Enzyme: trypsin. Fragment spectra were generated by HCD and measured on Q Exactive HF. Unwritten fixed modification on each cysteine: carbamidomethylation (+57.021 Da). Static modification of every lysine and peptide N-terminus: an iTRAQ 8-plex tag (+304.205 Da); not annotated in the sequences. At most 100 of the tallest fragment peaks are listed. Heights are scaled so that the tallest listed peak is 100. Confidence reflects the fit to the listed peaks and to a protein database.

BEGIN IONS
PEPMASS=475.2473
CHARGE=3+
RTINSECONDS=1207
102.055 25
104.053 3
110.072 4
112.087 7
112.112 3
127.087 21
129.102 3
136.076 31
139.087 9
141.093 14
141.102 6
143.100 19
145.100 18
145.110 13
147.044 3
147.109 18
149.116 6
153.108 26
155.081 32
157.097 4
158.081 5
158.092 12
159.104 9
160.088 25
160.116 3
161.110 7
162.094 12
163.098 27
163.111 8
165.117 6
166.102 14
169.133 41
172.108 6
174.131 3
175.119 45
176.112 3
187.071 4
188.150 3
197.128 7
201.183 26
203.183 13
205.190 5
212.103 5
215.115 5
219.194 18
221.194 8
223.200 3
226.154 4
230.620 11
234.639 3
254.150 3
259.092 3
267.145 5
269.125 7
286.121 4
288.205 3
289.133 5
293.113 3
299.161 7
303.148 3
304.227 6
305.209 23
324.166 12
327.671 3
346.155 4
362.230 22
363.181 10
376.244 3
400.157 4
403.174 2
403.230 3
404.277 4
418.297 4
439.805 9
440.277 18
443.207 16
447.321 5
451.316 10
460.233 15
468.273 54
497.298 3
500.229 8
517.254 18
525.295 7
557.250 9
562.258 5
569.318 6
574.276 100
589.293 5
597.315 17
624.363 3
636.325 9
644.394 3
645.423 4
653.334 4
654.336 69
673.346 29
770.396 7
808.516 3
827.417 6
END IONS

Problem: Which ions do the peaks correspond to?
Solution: 175.12 = y1; 363.18 = y3; 460.23 = y4; 230.62 = y4^2+; 517.25 = y5; 574.28 = y6; 673.35 = y7; 770.40 = y8; 827.42 = y9; 468.27 = b1; 597.32 = b2; 654.34 = b3; 158.09 = y1-NH3; 289.13 = y2-NH3; 346.16 = y3-NH3; 443.21 = y4-NH3; 500.23 = y5-NH3; 557.25 = y6-NH3; 636.33 = b3-H2O; 440.28 = a1; 569.32 = a2; 127.09 = GP-CO internal; 129.10 = VG-CO internal; 155.08 = GP internal; 157.10 = VG internal; 169.13 = PV-CO internal; 187.07 = EG internal; 197.13 = PV internal; 212.10 = GGP internal; 254.15 = GPV internal; 269.13 = GGPG internal; 286.12 = PGM internal; 102.06 = immonium E; 104.05 = immonium M; 112.09 = immonium R-NH3; 136.08 = immonium Y

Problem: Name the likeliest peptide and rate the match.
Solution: YEGPVGGPGMR
Conf.: 0.99

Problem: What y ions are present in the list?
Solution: y1, y3, y4, y5, y6, y7, y8 and y9.

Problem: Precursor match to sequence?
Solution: m/z (calc) = 475.2484; error = -2.2 ppm.

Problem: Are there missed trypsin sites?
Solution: Missed cleavages: none.

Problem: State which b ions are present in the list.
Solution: b1, b2 and b3.